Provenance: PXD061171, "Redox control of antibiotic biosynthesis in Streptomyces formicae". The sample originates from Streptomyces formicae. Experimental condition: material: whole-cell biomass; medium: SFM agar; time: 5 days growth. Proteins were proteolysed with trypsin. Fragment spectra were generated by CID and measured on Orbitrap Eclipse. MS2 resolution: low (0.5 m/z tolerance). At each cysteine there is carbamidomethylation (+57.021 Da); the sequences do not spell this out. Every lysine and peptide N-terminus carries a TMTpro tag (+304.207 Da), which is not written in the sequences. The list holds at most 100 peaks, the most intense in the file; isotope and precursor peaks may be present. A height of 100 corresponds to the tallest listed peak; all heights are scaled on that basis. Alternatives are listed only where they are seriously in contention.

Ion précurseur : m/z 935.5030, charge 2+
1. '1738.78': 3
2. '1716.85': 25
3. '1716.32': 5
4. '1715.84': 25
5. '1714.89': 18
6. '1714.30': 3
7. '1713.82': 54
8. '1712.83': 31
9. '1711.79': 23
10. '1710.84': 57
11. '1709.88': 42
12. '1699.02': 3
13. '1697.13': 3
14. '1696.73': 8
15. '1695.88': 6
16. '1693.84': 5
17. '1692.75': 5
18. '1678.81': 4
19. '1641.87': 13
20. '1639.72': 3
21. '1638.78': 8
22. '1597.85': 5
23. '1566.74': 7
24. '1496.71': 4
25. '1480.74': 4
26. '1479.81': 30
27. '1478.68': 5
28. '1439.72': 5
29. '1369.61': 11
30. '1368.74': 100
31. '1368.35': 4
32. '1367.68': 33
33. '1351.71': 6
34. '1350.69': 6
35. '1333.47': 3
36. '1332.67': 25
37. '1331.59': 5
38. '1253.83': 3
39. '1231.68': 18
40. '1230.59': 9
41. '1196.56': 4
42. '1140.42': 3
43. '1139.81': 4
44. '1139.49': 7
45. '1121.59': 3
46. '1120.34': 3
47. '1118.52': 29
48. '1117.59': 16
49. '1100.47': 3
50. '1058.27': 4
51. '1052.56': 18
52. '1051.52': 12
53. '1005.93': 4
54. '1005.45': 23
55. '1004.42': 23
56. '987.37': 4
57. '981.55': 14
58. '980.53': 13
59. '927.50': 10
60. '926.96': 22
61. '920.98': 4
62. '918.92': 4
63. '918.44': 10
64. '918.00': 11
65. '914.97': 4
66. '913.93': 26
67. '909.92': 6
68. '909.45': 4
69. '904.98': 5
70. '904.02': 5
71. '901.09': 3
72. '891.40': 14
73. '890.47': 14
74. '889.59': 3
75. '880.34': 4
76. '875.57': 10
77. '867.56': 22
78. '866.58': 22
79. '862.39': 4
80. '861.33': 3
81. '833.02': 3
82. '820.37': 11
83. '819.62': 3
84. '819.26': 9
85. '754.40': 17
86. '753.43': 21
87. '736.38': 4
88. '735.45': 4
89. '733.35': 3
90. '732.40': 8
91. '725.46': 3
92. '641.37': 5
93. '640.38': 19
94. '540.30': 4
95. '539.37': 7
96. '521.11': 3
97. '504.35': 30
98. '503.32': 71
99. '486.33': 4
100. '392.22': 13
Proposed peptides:
1) SFTLLNASGGN(+0.98)AGTVR (98%)
Mods: deamidation on N11; Formula: C74[13C]7H133N21[15N]2O27; Theoretical neutral mass: 1868.9917 Da; Backbone bonds with an ion: 10 of 15; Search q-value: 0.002; Protein match: Serine protease (KY5_5120, A0A291QF06); Protein's organism: Streptomyces formicae
Assignments: 392.22 = b1; 486.33 = y5-NH3; 503.32 = y5; 504.35 = y5 isotope; 539.37 = b2; 640.38 = b3; 641.37 = b3 isotope; 725.46 = a4; 732.40 = y8; 733.35 = y8 isotope; 735.45 = b4-H2O; 753.43 = b4; 819.26 = y9; 866.58 = b5; 890.47 = y10; 980.53 = b6; 987.37 = y11-NH3; 1004.42 = y11; 1051.52 = b7; 1100.47 = y12-NH3; 1117.59 = y12; 1121.59 = b8-NH3; 1230.59 = y13; 1331.59 = y14; 1350.69 = b11-NH3; 1351.71 = b11-NH3 isotope; 1367.68 = b11; 1678.81 = b15-NH3; 1695.88 = b15